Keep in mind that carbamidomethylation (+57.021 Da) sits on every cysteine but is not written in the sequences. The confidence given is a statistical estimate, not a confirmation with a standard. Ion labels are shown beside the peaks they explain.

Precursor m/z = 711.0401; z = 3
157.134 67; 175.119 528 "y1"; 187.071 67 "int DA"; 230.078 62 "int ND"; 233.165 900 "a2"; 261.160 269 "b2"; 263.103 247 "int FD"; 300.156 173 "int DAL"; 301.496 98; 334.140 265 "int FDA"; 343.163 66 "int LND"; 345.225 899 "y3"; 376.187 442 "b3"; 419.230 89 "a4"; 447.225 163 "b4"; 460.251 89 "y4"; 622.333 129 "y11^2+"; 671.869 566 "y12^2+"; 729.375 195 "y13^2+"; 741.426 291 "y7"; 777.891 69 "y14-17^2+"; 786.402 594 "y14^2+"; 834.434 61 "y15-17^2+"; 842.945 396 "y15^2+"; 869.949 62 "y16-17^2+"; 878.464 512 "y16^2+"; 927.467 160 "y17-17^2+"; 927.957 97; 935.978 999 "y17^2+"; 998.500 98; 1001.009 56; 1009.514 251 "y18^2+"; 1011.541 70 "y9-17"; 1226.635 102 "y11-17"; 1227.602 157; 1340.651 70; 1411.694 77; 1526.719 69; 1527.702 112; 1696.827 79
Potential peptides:
* IFDALNDVSQMRPAIDAVR, almost certain, 99%
Modified residues: none; Chemical formula: C92H151N27O29S; Monoisotopic mass: 2130.0892 Da; Error: +4.4 ppm; Bonds covered: 12 of 18; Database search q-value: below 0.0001; From protein: Pyruvate carboxylase (OGH68_01335, A0ABY6HZW2); Stretches of unproven order: S9-R12, P13-I15, A17-V18

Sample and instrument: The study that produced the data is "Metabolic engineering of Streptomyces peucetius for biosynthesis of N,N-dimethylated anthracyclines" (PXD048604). Organism: Streptomyces peucetius subsp. caesius. Proteolysis: trypsin. The instrument was Q Exactive HF, and the fragmentation method was HCD.